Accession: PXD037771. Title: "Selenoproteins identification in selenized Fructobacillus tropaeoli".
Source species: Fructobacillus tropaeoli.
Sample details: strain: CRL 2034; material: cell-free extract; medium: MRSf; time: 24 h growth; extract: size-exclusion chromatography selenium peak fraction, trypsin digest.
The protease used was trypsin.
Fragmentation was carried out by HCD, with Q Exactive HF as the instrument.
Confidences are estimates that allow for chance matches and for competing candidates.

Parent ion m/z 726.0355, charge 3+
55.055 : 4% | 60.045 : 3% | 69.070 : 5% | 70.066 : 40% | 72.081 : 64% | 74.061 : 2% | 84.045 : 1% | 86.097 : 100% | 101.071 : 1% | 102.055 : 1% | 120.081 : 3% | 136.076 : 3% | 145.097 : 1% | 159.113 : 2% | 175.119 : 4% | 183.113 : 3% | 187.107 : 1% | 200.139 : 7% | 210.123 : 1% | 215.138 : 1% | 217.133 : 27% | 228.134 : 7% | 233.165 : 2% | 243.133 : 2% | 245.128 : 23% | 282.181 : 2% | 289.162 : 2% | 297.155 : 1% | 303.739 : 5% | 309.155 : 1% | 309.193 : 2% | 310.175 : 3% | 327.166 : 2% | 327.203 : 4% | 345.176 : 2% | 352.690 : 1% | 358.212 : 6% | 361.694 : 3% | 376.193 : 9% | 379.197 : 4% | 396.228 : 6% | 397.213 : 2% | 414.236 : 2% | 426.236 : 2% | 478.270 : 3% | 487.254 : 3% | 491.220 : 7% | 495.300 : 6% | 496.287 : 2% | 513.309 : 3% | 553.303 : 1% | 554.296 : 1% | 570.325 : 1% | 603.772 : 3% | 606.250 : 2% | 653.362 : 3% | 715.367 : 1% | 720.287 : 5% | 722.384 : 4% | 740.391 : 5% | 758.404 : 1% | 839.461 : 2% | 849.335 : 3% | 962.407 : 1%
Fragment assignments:
- 60.05: imm(S)
- 70.07: imm(P)
- 72.08: imm(V)
- 74.06: imm(T)
- 84.05: imm(E-H2O)
- 86.10: imm(L/I)
- 101.07: a(1)+
- 102.06: imm(E)
- 120.08: imm(F)
- 159.11: internal VS-CO
- 175.12: y(1)+
- 187.11: internal VS
- 200.14: a(2)+
- 210.12: b(2)-H2O+
- 215.14: internal LE-CO
- 217.13: internal PF-CO
- 228.13: b(2)+
- 243.13: internal LE
- 245.13: internal PF
- 289.16: y(2)+
- 309.19: b(3)-H2O+
- 310.18: b(3)-NH3+
- 327.20: b(3)+
- 345.18: internal SVGT
- 358.21: internal IPF
- 376.19: y(3)+
- 396.23: b(4)-H2O+
- 397.21: b(4)-NH3+
- 414.24: b(4)+
- 487.25: internal PFLE
- 491.22: y(4)+
- 513.31: b(5)+
- 553.30: b(6)-NH3+
- 570.33: b(6)+
- 603.77: y(10)++
- 606.25: y(5)+
- 653.36: b(7)-H2O+
- 720.29: y(6)+
- 740.39: b(8)-H2O+
- 758.40: b(8)+
- 839.46: b(9)-H2O+
- 849.34: y(7)+
- 962.41: y(8)+
Proposed peptide: QVVSVGTSVIPFLENDDSNR, high
Precursor mass error: +1.8 ppm
Matched intensity: 87%
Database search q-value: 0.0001